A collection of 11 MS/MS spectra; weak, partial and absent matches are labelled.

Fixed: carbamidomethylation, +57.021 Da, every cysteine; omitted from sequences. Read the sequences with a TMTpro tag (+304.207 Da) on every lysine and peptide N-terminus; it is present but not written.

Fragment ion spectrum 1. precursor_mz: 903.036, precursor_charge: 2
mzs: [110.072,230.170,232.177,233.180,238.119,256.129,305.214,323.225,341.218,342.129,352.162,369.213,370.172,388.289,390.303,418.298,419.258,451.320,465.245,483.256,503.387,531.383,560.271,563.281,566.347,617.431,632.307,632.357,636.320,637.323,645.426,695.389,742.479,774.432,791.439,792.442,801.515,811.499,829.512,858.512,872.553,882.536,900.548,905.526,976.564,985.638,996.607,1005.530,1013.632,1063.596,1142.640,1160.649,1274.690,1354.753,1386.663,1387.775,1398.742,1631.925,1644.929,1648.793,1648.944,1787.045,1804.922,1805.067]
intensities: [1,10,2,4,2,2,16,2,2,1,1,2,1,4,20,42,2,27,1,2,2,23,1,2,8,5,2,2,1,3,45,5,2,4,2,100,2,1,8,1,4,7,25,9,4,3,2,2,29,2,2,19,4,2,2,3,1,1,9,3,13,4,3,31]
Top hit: ILNPSAIPEDK
Assignment confidence: 0.99
Alternative assignments: n/a
Precursor neutral mass: 1804.057 Da
Peaks accounted for: 238.12 (int PSA-H2O), 256.13 (int PSA), 305.21 (whole tag), 342.13 (int PED), 369.21 (int PSAI), 370.17 (int NPSA), 390.30 (a1), 418.30 (b1), 451.32 (y1), 503.39 (a2), 531.38 (b2), 566.35 (y2), 617.43 (a3), 645.43 (b3), 695.39 (y3), 742.48 (b4), 774.43 (y4-H2O), 792.44 (y4), 801.52 (a5), 811.50 (b5-H2O), 829.51 (b5), 872.55 (a6), 882.54 (b6-H2O), 900.55 (b6), 905.53 (y5), 976.56 (y6), 985.64 (a7), 996.61 (b7-NH3), 1013.63 (b7), 1063.60 (y7), 1142.64 (y8-H2O), 1160.65 (y8), 1274.69 (y9), 1354.75 (b10), 1387.78 (y10), 1805.07 (precursor)

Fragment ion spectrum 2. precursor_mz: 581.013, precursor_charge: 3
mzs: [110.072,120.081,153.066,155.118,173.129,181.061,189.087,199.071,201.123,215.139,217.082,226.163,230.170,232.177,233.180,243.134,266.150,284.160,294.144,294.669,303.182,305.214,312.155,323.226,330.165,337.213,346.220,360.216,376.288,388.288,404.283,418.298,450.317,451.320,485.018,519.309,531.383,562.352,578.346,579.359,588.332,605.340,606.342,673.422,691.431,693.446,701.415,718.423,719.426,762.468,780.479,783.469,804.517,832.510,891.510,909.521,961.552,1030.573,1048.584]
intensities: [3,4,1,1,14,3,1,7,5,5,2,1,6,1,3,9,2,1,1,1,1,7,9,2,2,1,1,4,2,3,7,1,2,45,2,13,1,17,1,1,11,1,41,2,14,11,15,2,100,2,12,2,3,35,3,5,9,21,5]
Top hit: VDSLLESLEK
Assignment confidence: 0.99
Alternative assignments: n/a
Precursor neutral mass: 1740.017 Da
Peaks accounted for: 173.13 (int SL-CO), 189.09 (int ES-CO), 199.07 (int ES-H2O), 201.12 (int SL), 215.14 (int LE-CO), 217.08 (int ES), 226.16 (y1++), 243.13 (int LE), 305.21 (whole tag), 312.16 (int LES-H2O), 330.17 (int LES), 376.29 (a1), 404.28 (b1), 451.32 (y1), 519.31 (b2), 562.35 (y2-H2O), 578.35 (a3), 588.33 (b3-H2O), 606.34 (b3), 691.43 (a4), 693.45 (y3), 701.42 (b4-H2O), 719.43 (b4), 762.47 (y4-H2O), 780.48 (y4), 804.52 (a5), 832.51 (b5), 891.51 (y5-H2O), 909.52 (y5), 961.55 (b6), 1030.57 (b7-H2O), 1048.58 (b7)

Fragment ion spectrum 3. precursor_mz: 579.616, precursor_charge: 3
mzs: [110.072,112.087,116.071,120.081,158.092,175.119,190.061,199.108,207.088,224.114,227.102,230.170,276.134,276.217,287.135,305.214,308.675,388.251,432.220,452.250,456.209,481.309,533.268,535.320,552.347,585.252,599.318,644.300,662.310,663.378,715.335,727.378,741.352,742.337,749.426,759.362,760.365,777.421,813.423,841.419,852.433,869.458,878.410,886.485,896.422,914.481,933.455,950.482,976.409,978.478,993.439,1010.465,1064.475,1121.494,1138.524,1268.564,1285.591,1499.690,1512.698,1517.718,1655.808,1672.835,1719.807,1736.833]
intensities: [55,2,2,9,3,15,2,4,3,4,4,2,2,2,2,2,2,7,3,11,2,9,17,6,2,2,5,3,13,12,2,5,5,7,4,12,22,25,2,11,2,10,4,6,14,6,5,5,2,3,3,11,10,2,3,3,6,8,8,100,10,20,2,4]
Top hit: M[+15.9949]FQNHPETQER
Assignment confidence: 0.99
Alternative assignments: n/a
Precursor neutral mass: 1735.826 Da
Peaks accounted for: 110.07 (immonium H), 112.09 (immonium R-NH3), 120.08 (immonium F), 158.09 (y1-NH3), 175.12 (y1), 199.11 (int PE-CO), 227.10 (int PE), 276.13 (int FQ), 287.14 (y2-NH3), 305.21 (whole tag), 432.22 (y3), 452.25 (b1), 456.21 (int PETQ), 533.27 (y4), 535.32 (b2-CH4SO), 585.25 (int PETQE), 599.32 (b2), 644.30 (y5-H2O), 662.31 (y5), 663.38 (b3-CH4SO), 727.38 (b3), 741.35 (y6-H2O), 742.34 (y6-NH3), 759.36 (y6), 777.42 (b4-CH4SO), 813.42 (a4), 841.42 (b4), 878.41 (y7-H2O), 896.42 (y7), 914.48 (b5-CH4SO), 950.48 (a5), 978.48 (b5), 993.44 (y8-NH3), 1010.47 (y8), 1121.49 (y9-NH3), 1138.52 (y9), 1268.56 (y10-NH3), 1285.59 (y10), 1736.83 (precursor)

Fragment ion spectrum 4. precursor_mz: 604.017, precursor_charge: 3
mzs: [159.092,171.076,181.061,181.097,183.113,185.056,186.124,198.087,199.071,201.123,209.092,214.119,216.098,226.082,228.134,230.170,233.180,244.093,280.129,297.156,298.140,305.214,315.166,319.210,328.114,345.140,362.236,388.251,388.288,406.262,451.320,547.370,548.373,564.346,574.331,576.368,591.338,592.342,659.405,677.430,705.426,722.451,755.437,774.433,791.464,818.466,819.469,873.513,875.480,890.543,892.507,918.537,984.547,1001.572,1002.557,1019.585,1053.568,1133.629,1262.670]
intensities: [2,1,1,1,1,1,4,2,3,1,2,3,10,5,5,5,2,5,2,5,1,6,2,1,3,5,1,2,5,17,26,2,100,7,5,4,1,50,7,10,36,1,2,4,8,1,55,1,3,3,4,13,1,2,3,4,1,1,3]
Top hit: TWINVTNEPK
Assignment confidence: 0.99
Alternative assignments: n/a
Precursor neutral mass: 1809.029 Da
Peaks accounted for: 159.09 (immonium W), 183.11 (int VT-H2O), 186.12 (int NV-CO), 198.09 (int TN-H2O), 201.12 (int VT), 214.12 (int NV), 216.10 (int TN), 226.08 (int NE-H2O), 228.13 (int IN), 244.09 (int NE), 297.16 (int NVT-H2O), 305.21 (whole tag), 315.17 (int NVT), 345.14 (int TNE), 406.26 (b1), 451.32 (y1), 548.37 (y2), 564.35 (a2), 574.33 (b2-H2O), 592.34 (b2), 659.41 (y3-H2O), 677.43 (a3), 705.43 (b3), 774.43 (y4-NH3), 791.46 (y4), 819.47 (b4), 875.48 (y5-NH3), 890.54 (a5), 892.51 (y5), 918.54 (b5), 1001.57 (b6-H2O), 1002.56 (b6-NH3), 1019.59 (b6), 1133.63 (b7), 1262.67 (b8)

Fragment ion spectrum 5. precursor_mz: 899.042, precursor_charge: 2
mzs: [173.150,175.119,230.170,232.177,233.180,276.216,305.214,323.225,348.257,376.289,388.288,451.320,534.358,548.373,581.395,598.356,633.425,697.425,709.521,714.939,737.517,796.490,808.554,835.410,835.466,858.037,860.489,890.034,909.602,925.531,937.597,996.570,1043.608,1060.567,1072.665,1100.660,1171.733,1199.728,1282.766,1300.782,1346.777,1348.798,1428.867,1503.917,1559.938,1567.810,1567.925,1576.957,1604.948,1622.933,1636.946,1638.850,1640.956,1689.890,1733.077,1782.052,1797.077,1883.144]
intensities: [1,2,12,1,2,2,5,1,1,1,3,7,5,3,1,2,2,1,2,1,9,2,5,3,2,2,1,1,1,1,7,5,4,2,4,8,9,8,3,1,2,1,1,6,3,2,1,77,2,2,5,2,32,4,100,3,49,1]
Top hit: KAEYVM[+15.9949]K
Assignment confidence: 0.90
Alternative assignments: n/a
Precursor neutral mass: 1796.069 Da
Peaks accounted for: 305.21 (whole tag), 451.32 (y1), 534.36 (y2-CH4SO), 598.36 (y2), 633.43 (y3-CH4SO), 697.43 (y3), 709.52 (a1), 737.52 (b1), 796.49 (y4-CH4SO), 808.55 (b2), 860.49 (y4), 890.03 (precursor-H2O++), 909.60 (a3), 925.53 (y5-CH4SO), 937.60 (b3), 996.57 (y6-CH4SO), 1060.57 (y6), 1072.67 (a4), 1100.66 (b4), 1171.73 (a5), 1199.73 (b5), 1282.77 (b6-CH4SO), 1797.08 (precursor)

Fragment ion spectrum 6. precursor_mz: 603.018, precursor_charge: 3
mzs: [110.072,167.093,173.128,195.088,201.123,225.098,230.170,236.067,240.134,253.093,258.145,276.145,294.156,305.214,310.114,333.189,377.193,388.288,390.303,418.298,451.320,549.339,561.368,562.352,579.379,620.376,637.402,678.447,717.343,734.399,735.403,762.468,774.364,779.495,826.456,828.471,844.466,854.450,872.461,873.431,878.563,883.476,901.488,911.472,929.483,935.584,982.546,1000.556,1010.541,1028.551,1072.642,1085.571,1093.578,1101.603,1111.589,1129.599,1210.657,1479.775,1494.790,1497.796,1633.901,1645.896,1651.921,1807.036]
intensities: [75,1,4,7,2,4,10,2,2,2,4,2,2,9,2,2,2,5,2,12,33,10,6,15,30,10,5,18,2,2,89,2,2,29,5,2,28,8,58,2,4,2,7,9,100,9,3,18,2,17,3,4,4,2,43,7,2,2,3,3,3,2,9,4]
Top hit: LMADHGVTVQK
Assignment confidence: 0.99
Alternative assignments: n/a
Precursor neutral mass: 1806.032 Da
Peaks accounted for: 110.07 (immonium H), 167.09 (int HG-CO), 173.13 (int VT-CO), 195.09 (int HG), 201.12 (int VT), 225.10 (int DH-CO), 240.13 (int GVT-H2O), 253.09 (int DH), 258.15 (int GVT), 294.16 (int HGV), 305.21 (whole tag), 310.11 (int DHG), 390.30 (a1), 418.30 (b1), 451.32 (y1), 549.34 (b2), 561.37 (y2-H2O), 562.35 (y2-NH3), 579.38 (y2), 620.38 (b3), 678.45 (y3), 735.40 (b4), 762.47 (y4-NH3), 779.50 (y4), 844.47 (a5), 854.45 (b5-H2O), 872.46 (b5), 878.56 (y5), 901.49 (a6), 911.47 (b6-H2O), 929.48 (b6), 935.58 (y6), 1000.56 (a7), 1010.54 (b7-H2O), 1028.55 (b7), 1072.64 (y7), 1101.60 (a8), 1111.59 (b8-H2O), 1129.60 (b8), 1210.66 (b9-H2O), 1807.04 (precursor)

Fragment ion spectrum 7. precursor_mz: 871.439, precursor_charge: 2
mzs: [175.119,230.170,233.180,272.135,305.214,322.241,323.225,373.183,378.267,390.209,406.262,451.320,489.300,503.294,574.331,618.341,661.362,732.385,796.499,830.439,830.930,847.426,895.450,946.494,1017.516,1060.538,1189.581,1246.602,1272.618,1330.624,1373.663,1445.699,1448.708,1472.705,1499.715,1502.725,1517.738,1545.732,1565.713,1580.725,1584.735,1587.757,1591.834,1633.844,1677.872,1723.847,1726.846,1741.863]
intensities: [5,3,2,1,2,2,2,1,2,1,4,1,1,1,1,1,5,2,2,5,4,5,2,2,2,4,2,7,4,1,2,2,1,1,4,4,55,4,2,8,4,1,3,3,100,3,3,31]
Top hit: TM[+15.9949]ENVGESALTNR
Assignment confidence: 0.90
Alternative assignments: n/a
Precursor neutral mass: 1740.863 Da
Peaks accounted for: 175.12 (y1), 272.14 (y2-NH3), 305.21 (whole tag), 373.18 (y3-NH3), 378.27 (a1), 390.21 (y3), 406.26 (b1), 489.30 (b2-CH4SO), 503.29 (y4), 574.33 (y5), 618.34 (b3-CH4SO), 661.36 (y6), 732.39 (b4-CH4SO), 847.43 (y8), 895.45 (b5), 946.49 (y9), 1017.52 (b7-CH4SO), 1060.54 (y10), 1189.58 (y11), 1272.62 (y12-CH4SO), 1741.86 (precursor)

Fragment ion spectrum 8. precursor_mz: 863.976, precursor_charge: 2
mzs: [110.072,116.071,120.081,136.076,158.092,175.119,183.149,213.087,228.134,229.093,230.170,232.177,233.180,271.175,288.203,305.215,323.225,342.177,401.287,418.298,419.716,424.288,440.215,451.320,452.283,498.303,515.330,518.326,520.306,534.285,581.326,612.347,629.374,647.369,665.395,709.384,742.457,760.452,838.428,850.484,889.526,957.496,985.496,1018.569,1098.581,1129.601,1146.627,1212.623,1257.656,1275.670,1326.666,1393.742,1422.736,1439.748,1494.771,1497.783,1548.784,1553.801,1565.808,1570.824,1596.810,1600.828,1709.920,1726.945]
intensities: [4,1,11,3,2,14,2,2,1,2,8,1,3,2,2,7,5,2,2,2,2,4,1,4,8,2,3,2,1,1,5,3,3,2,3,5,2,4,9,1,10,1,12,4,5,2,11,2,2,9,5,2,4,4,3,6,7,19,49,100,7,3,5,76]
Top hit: FEQEFINNLIR
Assignment confidence: 0.99
Alternative assignments: n/a
Precursor neutral mass: 1725.937 Da
Peaks accounted for: 120.08 (immonium F), 158.09 (y1-NH3), 175.12 (y1), 271.18 (y2-NH3), 288.20 (y2), 305.22 (whole tag), 342.18 (int INN), 401.29 (y3), 424.29 (a1), 452.28 (b1), 498.30 (y4-NH3), 515.33 (y4), 581.33 (b2), 612.35 (y5-NH3), 629.37 (y5), 709.38 (b3), 742.46 (y6), 838.43 (b4), 889.53 (y7), 957.50 (a5), 985.50 (b5), 1018.57 (y8), 1098.58 (b6), 1129.60 (y9-NH3), 1146.63 (y9), 1212.62 (b7), 1257.66 (y10-H2O), 1275.67 (y10), 1326.67 (b8), 1439.75 (b9), 1726.95 (precursor)

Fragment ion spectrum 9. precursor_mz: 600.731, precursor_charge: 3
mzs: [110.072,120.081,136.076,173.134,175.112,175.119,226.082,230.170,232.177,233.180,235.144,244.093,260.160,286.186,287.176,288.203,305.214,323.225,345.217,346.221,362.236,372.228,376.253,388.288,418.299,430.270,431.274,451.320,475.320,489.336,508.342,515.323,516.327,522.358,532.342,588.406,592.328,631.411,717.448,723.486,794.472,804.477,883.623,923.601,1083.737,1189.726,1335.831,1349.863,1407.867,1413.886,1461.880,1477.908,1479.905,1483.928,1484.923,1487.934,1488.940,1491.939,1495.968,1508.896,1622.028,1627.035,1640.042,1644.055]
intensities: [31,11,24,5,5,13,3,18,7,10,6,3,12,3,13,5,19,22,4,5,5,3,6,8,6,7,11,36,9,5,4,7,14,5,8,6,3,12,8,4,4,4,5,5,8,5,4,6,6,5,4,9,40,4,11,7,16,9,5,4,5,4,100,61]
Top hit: GLIESIKK
Assignment confidence: 0.90
Alternative assignments: n/a
Precursor neutral mass: 1799.171 Da
Peaks accounted for: 305.21 (whole tag), 362.24 (b1), 451.32 (y1), 475.32 (b2), 588.41 (b3), 717.45 (b4), 804.48 (b5), 883.62 (y2), 1083.74 (y4), 1349.86 (b7)

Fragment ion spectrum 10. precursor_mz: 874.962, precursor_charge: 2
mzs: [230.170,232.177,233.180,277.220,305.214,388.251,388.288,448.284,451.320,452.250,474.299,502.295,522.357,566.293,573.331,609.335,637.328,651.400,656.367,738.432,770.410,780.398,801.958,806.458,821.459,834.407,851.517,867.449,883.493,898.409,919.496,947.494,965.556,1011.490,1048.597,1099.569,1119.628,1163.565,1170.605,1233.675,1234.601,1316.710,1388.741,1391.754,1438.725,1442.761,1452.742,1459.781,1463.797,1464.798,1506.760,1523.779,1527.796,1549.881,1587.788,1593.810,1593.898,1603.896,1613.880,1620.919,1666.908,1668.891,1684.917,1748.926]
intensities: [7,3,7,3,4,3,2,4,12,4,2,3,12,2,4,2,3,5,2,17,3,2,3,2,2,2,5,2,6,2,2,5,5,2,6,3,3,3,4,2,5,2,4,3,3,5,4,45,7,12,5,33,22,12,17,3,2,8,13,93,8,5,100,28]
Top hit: M[+15.9949]NAM[+15.9949]NISEAK
Assignment confidence: 0.90
Alternative assignments: n/a
Precursor neutral mass: 1747.909 Da
Peaks accounted for: 305.21 (whole tag), 451.32 (y1), 452.25 (b1), 502.30 (b2-CH4SO), 522.36 (y2), 566.29 (b2), 573.33 (b3-CH4SO), 609.34 (a3), 637.33 (b3), 651.40 (y3), 738.43 (y4), 834.41 (b5-CH4SO), 851.52 (y5), 898.41 (b5), 947.49 (b6-CH4SO), 965.56 (y6), 1011.49 (b6), 1048.60 (y7-CH4SO), 1119.63 (y8-CH4SO), 1163.57 (b8-CH4SO), 1233.68 (y9-CH4SO), 1234.60 (b9-CH4SO), 1748.93 (precursor)

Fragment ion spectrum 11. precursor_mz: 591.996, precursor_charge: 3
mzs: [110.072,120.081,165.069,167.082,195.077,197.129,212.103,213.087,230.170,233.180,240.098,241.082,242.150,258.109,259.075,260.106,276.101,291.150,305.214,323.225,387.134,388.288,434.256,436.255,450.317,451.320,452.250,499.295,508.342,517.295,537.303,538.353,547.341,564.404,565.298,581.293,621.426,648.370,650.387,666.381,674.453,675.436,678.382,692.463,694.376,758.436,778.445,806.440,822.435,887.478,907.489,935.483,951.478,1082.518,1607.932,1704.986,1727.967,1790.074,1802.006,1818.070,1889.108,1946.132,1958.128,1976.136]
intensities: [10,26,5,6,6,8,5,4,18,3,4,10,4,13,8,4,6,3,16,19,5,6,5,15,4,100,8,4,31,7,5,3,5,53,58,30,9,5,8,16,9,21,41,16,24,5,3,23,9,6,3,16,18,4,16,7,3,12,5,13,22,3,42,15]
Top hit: MEIQEM[+15.9949]QLK
Assignment confidence: 0.65
Alternative assignments: M[+15.9949]EIQEMQLK, probability 0.15; M[+15.9949]ELQEMQLK, probability 0.15
Precursor neutral mass: 1772.966 Da
Peaks accounted for, taking the likeliest candidate: 240.10 (int QE-H2O), 242.15 (int IQ), 258.11 (int QE), 276.10 (int M[+15.9949]Q), 305.21 (whole tag), 436.26 (b1), 451.32 (y1), 537.30 (a2), 564.40 (y2), 565.30 (b2), 650.39 (a3), 674.45 (y3-H2O), 675.44 (y3-NH3), 678.38 (b3), 692.46 (y3), 778.45 (a4), 806.44 (b4), 907.49 (a5), 935.48 (b5), 1082.52 (b6)

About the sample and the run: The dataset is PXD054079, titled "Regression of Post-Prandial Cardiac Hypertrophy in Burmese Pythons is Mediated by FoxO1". The biological material was derived from Python bivittatus. The study asks how post-prandial cardiac hypertrophy in Burmese pythons regresses during fasting after a meal. Python ventricular tissue from several feeding timepoints (2 pythons per timepoint, 2 preparations per ventricle) was profiled by TMT-based proteomics alongside transcriptomics, and FoxO1 function was tested in cultured cardiomyocytes treated with post-fed python plasma. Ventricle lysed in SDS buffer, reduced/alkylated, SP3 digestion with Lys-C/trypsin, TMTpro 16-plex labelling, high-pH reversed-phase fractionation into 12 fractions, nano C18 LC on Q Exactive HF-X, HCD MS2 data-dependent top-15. Cleavage enzyme: trypsin. Spectrometer: Q Exactive HF-X. Processing: isotope clusters collapsed and converted to charge 1; other peaks left as measured.